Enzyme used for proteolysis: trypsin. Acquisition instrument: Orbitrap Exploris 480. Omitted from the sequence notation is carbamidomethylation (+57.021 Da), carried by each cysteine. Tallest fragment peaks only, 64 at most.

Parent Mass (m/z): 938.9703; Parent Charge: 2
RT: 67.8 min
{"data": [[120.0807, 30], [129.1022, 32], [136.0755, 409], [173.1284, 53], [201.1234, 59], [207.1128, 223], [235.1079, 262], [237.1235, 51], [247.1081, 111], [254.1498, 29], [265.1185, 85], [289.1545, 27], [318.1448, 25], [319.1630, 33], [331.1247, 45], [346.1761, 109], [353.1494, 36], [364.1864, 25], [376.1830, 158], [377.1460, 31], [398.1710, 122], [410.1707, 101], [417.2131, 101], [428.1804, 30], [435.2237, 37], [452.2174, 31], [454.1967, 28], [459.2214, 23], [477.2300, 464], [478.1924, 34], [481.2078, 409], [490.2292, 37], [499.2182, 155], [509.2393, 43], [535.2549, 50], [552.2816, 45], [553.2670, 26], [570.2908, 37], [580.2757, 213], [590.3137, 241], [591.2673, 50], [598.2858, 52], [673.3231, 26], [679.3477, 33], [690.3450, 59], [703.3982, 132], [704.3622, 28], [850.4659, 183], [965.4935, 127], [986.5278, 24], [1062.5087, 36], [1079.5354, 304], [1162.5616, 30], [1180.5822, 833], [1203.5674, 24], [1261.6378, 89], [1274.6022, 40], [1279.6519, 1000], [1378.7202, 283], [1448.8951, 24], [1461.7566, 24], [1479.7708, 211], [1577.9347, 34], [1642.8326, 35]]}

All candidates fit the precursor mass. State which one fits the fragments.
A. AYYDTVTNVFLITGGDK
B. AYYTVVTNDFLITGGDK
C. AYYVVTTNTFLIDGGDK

B

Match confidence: firm
Fragment annotation: imm. F (120.0807) | y(1)-H2O (129.1022) | imm. Y (136.0755) | internal TV-CO (173.1284) | internal TV (201.1234) | a(2) (207.1128) | b(2) (235.1079) | internal YT-CO (237.1235) | internal YT-H2O (247.1081) | internal YT (265.1185) | y(3) (319.1630) | internal TND (331.1247) | internal YTV-H2O (346.1761) | internal YTV (364.1864) | y(4) (376.1830) | internal NDF (377.1460) | b(3) (398.1710) | internal YYT-H2O (410.1707) | internal YYT (428.1804) | y(5)-H2O (459.2214) | y(5) (477.2300) | internal TNDF (478.1924) | b(4)-H2O (481.2078) | internal NDFL (490.2292) | b(4) (499.2182) | a(5) (570.2908) | b(5)-H2O (580.2757) | y(6) (590.3137) | b(5) (598.2858) | b(6)-H2O (679.3477) | y(7) (703.3982) | y(8) (850.4659) | y(9) (965.4935) | y(10)-NH3 (1062.5087) | y(10) (1079.5354) | y(11) (1180.5822) | y(12)-H2O (1261.6378) | y(12) (1279.6519) | y(13) (1378.7202) | y(14)-H2O (1461.7566) | y(14) (1479.7708) | y(15) (1642.8326)